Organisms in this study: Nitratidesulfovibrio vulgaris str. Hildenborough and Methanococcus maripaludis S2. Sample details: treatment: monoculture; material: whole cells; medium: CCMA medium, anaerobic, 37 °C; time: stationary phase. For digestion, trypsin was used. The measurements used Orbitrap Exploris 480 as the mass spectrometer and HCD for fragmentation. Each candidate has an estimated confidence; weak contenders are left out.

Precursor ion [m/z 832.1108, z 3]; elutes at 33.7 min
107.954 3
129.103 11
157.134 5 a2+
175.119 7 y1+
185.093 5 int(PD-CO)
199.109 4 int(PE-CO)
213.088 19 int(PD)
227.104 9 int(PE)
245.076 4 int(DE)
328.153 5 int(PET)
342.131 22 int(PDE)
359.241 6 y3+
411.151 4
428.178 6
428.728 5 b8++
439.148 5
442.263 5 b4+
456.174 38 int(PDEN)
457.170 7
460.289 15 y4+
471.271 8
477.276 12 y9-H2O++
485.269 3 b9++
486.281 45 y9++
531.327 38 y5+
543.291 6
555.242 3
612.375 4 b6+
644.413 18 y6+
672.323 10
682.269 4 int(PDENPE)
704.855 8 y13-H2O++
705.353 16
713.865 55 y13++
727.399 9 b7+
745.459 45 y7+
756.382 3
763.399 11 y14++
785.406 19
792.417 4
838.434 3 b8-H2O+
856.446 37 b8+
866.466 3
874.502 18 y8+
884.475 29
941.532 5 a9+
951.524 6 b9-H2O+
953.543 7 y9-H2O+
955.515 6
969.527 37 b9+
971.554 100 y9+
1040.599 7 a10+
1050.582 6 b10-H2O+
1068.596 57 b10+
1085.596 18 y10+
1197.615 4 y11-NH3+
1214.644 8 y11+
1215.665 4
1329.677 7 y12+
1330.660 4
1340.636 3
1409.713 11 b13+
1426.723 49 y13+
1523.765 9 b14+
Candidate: AIKEGLDEIVPDENPETIATAIR
Certainty: confident, 99%
Theoretical neutral mass: 2493.2962 Da
Matched intensity: 84%
Cleavages seen: 17 of 22
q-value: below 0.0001
Protein: Threonine synthase (thrC, Q6M0Y3)
Location: 274-296
Protein's organism: Methanococcus maripaludis
Neutral mass: 2493.311 Da
Residues whose order the peaks leave open: A1-E4, G5-L6, A21-I22